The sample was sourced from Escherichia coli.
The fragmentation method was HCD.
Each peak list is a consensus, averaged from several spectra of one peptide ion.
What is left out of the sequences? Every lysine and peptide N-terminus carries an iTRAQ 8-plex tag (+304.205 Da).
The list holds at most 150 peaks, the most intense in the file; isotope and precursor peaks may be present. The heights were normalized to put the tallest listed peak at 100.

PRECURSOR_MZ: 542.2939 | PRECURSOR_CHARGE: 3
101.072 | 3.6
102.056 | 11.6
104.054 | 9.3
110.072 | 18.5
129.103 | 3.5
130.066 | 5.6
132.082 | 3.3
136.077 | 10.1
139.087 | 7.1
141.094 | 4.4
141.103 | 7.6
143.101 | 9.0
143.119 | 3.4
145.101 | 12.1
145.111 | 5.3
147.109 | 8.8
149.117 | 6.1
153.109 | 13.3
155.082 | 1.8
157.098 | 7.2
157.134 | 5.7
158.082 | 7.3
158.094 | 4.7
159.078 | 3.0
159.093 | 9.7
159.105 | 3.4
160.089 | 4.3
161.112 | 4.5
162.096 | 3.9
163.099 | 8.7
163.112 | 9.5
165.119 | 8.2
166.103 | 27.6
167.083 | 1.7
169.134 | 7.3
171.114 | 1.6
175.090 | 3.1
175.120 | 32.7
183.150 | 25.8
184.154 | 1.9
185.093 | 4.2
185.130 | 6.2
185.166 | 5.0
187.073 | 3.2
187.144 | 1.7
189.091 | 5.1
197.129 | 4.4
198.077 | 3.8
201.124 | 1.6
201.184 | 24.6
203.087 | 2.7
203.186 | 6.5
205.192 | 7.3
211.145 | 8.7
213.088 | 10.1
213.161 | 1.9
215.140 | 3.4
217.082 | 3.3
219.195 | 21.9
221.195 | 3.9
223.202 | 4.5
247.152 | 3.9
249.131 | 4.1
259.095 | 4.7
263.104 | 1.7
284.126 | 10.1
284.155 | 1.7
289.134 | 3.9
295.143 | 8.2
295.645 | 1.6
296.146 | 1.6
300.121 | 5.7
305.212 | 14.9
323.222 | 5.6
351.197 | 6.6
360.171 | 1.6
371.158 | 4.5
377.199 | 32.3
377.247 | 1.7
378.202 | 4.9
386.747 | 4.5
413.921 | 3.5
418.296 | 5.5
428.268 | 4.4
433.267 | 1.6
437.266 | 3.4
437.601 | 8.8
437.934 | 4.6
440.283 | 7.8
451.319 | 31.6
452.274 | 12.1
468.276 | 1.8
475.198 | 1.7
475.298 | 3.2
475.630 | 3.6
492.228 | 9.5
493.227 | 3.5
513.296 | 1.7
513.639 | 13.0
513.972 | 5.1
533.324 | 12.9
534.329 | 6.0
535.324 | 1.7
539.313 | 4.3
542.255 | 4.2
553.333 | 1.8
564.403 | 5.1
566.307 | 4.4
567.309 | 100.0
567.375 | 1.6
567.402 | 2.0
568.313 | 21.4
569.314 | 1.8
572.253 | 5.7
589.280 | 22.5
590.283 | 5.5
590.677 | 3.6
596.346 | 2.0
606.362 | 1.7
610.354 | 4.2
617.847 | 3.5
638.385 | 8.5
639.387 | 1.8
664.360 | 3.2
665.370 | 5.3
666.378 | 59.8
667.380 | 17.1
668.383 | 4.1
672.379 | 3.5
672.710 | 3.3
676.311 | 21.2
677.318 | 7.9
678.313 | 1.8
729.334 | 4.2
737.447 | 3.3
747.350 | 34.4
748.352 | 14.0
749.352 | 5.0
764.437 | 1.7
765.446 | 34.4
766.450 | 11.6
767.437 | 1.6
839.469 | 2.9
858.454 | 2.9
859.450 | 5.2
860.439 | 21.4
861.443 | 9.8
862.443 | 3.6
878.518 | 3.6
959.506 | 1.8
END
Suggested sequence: FDVVIASPDAMR 0.99
Elemental formula: C65[13C]7H117N18[15N]O21S | Explained intensity: 51% | Organism: Escherichia coli | Stretches of unproven order: F1-D2, A10-M11
Annotation: b2 at 567.309; b3 at 666.378; y7 at 747.350; b4 at 765.446; y1 at 175.120; y3 at 377.199; y5 at 589.280; y8 at 860.439; b2 M+1 at 568.313; y6 at 676.311; b3 M+1 at 667.380; whole tag at 305.212; y7 M+1 at 748.352; b4 M+1 at 766.450; internal PDA at 284.126; internal PD at 213.088; y8 M+1 at 861.443; y4 at 492.228; Imm-M at 104.054; a3 at 638.385; y5^2 at 295.143; y6 M+1 at 677.318; internal SP-CO at 157.098; internal IA at 185.130; internal IA-CO at 157.134; y5-NH3 at 572.253; internal SPD at 300.121; y5 M+1 at 590.283; internal VI-CO at 185.166; y7 M+2 at 749.352; y3 M+1 at 378.202; y1-NH3 at 158.094; internal ASPD at 371.158; a2 at 539.313; y7-H2O at 729.334; internal SP at 185.093; b3 M+2 at 668.383; y2-NH3 at 289.134; y8 M+2 at 862.443; y4 M+1 at 493.227; a4 at 737.447; internal DA at 187.073; internal AM-CO at 175.090; internal AS at 159.078; internal AM at 203.087; internal VI at 213.161; b2 M+2 at 569.314; y6 M+2 at 678.313; y9 at 959.506; a3 M+1 at 639.387; y4-NH3 at 475.198; internal SP-H2O at 167.083; y5^2 M+1 at 295.645; y3-NH3 at 360.171